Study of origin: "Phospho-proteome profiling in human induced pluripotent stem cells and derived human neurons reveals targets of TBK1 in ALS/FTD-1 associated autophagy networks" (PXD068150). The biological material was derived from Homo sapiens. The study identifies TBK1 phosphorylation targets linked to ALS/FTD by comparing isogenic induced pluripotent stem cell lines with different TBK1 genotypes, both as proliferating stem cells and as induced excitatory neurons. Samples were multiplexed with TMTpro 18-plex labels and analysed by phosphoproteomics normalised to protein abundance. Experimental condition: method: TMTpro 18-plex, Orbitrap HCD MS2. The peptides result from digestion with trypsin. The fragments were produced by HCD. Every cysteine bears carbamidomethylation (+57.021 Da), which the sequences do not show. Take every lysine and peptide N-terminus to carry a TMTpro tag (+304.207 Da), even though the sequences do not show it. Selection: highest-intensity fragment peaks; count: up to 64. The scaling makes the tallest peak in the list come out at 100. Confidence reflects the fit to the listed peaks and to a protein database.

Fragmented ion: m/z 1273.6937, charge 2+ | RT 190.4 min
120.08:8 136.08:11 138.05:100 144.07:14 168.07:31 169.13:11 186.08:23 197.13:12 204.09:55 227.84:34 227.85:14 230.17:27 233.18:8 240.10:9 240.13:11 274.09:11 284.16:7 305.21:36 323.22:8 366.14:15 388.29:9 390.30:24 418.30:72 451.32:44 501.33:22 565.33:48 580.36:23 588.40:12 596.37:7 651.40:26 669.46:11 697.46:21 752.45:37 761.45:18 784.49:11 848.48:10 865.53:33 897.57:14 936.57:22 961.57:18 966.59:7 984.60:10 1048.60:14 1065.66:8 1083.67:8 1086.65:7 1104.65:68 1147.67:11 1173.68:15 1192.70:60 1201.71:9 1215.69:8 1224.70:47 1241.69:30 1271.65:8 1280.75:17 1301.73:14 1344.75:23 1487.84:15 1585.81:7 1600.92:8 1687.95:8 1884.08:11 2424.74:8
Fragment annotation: y1 at 451.32, y2 at 580.36, y3 at 651.40, y4 at 752.45, y5 at 865.53, y6 at 936.57, y8 at 1104.65, y9 at 1271.65, y12 at 1585.81, b1 at 418.30, b2 at 565.33, b4 at 761.45, b5 at 848.48, b6 at 961.57, b7 at 1048.60, b8 at 1147.67, y8-18 at 1086.65, y9-98 at 1173.68, y10-98 at 1301.73, y12-98 at 1487.84, y13-98 at 1600.92, y14-98 at 1687.95, y16-98 at 1884.08, b2-64 at 501.33, b4-64 at 697.46, b5-64 at 784.49, b6-64 at 897.57, b7-64 at 984.60, b8-64 at 1083.67, b10-98 at 1344.75, a1 at 390.30, precursor-98^2 at 1224.70, precursor-64^2 at 1241.69, int(PV-28) at 169.13, int(PV) at 197.13, int(PAA) at 240.13, int(PVS) at 284.16, whole tag at 305.21
Sequence: LM(ox)PVSLSVQS(ph)PAALTAEK
Estimated probability: 99%
Other candidates: none
Mods: oxidation on M2 and phosphorylation on S10; Molecular formula: C97[13C]14H191N22[15N]4O36PS; Precursor error: +0.2 ppm; Matched intensity: 61%; Protein: Protein HIRA (HIRA, P54198); Location: 652-669; Organism: Homo sapiens; Measured neutral mass: 2545.373 Da